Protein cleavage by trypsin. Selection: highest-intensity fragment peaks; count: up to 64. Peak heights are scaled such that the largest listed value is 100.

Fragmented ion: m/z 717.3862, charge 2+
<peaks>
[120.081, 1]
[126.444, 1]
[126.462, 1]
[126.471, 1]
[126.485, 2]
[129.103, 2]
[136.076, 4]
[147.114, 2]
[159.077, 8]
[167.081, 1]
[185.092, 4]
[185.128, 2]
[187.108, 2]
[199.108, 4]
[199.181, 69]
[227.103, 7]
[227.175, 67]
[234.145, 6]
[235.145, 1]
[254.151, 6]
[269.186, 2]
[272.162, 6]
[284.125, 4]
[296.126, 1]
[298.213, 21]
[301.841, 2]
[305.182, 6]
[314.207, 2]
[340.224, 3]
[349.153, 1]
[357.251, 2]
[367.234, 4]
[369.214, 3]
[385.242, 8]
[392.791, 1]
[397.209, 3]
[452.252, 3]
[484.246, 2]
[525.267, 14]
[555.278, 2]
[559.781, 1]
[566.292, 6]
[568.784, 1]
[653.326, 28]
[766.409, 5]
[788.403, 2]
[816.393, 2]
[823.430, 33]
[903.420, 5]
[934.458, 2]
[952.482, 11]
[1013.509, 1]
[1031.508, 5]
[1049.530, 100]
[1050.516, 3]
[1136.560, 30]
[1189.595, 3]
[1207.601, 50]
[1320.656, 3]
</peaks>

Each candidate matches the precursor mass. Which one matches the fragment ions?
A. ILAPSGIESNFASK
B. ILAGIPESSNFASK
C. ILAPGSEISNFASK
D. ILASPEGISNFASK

Answer D: ILASPEGISNFASK.

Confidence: firm, 99%
Fragment annotation: 120.081 (immonium F), 129.103 (y1-H2O+), 147.114 (y1+), 159.077 (int(AS)), 167.081 (int(SP-H2O)), 185.092 (int(SP)), 185.128 (int(LA)), 199.108 (int(PE-CO)), 199.181 (a2+), 227.103 (int(PE)), 227.175 (b2+), 234.145 (y2+), 254.151 (int(LAS-H2O)), 272.162 (int(LAS)), 284.125 (int(PEG)), 298.213 (b3+), 305.182 (y3+), 349.153 (int(SNF)), 357.251 (a4+), 367.234 (b4-H2O+), 369.214 (int(LASP)), 385.242 (b4+), 397.209 (int(PEGI)), 452.252 (y4+), 525.267 (y10++), 559.781 (y11-H2O++), 566.292 (y5+), 568.784 (y11++), 653.326 (y6+), 766.409 (y7+), 823.430 (y8+), 934.458 (y9-H2O+), 952.482 (y9+), 1031.508 (y10-H2O+), 1049.530 (y10+), 1136.560 (y11+), 1189.595 (y12-H2O+), 1207.601 (y12+)